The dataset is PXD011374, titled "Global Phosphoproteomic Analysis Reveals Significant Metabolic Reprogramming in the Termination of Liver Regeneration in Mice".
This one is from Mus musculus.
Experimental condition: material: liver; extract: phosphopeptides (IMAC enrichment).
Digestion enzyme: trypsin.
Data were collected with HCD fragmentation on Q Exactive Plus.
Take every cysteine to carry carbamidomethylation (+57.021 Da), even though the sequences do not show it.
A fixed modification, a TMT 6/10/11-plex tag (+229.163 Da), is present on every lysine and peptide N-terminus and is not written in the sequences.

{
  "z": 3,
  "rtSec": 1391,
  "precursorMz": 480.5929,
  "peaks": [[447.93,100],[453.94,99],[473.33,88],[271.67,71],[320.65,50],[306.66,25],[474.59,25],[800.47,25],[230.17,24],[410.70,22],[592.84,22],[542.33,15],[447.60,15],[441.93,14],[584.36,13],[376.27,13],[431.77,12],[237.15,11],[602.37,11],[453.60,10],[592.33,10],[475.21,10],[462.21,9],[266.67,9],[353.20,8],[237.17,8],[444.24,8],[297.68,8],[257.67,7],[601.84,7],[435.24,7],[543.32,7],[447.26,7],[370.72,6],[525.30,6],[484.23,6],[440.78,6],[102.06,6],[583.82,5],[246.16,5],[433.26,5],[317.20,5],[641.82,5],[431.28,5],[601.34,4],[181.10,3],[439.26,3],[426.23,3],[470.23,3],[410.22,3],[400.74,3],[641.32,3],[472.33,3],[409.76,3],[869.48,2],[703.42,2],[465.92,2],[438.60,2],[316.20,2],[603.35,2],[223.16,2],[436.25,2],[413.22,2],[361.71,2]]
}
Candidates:
1. SRS(ph)PTEPK (99%)
PTMs: phosphorylation on S3; Error: -1.3 ppm; Matched intensity: 58%; Bond coverage: 7 of 7; Taxon: Mus musculus; Termini: one end was not made by the enzyme; Order not shown by the fragments: none
Identified fragments: 102.06 -> Imm-E; 230.17 -> cleaved tag; 237.15 -> b2^2; 237.17 -> y2^2; 271.67 -> b3-H3PO4^2; 317.20 -> b1; 320.65 -> b3^2; 370.72 -> b5-H3PO4^2; 376.27 -> y1; 400.74 -> y5^2; 410.70 -> b5-H2O^2; 435.24 -> b6-H3PO4^2; 447.93 -> p-H3PO4^3; 473.33 -> y2; 474.59 -> p-H2O^3; 484.23 -> b6^2; 542.33 -> b3-H3PO4; 584.36 -> y3-H2O; 602.37 -> y3; 703.42 -> y4; 800.47 -> y5